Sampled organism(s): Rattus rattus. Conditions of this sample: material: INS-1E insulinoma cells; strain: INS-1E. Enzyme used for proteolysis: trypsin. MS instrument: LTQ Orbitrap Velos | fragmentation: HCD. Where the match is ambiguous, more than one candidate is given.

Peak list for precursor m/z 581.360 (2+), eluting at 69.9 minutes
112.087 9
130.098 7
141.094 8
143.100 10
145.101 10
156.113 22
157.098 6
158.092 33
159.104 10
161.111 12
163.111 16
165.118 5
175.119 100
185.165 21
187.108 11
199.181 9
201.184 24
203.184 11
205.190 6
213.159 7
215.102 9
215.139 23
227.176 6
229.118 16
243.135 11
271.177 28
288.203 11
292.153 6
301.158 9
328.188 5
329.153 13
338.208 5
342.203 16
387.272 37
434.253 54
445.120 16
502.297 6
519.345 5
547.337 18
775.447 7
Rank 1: [iTRAQ8plex]-ELLDVLR (0.99)
Mods: an iTRAQ 8-plex tag on the N-terminus | Elemental formula: C45[13C]7H92N13[15N]O15 | Matched intensity: 66% | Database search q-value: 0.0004 | Source protein: Mitogen-activated protein kinase kinase kinase 4 (Map3k4, A0A8I5ZUS1) | Location: 831-837
Peak annotations:
y1: 175.119
b1: 434.253
y3: 387.272
y1-NH3: 158.092
y2-NH3: 271.177
VL-CO internal: 185.165
b2: 547.337
LLD internal: 342.203
LD internal: 229.118
DV-CO internal: 187.108
y2: 288.203
y4-NH3^2: 243.135
immonium R-NH3: 112.087
LL-CO internal: 199.181
DV internal: 215.102
b4: 775.447
VL internal: 213.159
LL internal: 227.176
y4: 502.297
a2: 519.345
LDV internal: 328.188